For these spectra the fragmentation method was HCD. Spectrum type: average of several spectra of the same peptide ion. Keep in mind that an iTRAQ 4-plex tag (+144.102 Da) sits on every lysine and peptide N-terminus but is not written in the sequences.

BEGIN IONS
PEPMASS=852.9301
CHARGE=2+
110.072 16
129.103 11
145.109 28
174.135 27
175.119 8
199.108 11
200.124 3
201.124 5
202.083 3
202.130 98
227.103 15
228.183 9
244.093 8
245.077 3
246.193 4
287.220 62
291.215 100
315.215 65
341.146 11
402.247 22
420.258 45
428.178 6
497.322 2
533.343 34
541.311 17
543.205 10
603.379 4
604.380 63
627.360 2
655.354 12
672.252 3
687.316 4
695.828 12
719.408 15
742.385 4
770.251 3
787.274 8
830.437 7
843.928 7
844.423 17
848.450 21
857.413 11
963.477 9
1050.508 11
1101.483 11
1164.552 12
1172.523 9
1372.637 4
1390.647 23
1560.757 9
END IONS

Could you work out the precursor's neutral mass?
The m/z less the proton mass (1.00728), all multiplied by 2, is 1703.846 Da.

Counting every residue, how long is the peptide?
The peptide has 13 residues.

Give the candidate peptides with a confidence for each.
1. GLPENSDEDALEK [0.99]

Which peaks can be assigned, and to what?
145.109,intact tag
174.135,a1
199.108,PE-CO internal
202.083,NS internal
202.130,b1
227.103,PE internal
244.093,EN internal
245.077,DE internal
287.220,a2
291.215,y1
315.215,b2
341.146,PEN internal
402.247,y2-H2O
420.258,y2
428.178,PENS internal
533.343,y3
541.311,b4
543.205,PENSD internal
604.380,y4
627.360,a5
655.354,b5
672.252,PENSDE internal
687.316,y11-NH3(2+)
695.828,y11(2+)
719.408,y5
742.385,b6
830.437,y6-H2O
843.928,parent-H2O(2+)
844.423,parent-NH3(2+)
848.450,y6
857.413,b7
963.477,y7
1050.508,y8
1101.483,b9
1164.552,y9
1172.523,b10
1372.637,y11-H2O
1390.647,y11

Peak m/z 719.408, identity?
m/z 719.408: y5, the last 5 residues (DALEK), charge 1+.

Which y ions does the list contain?
y1, y2, y3, y4, y5, y6, y7, y8, y9 and y11.

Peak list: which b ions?
b1, b2, b4, b5, b6, b7, b9 and b10.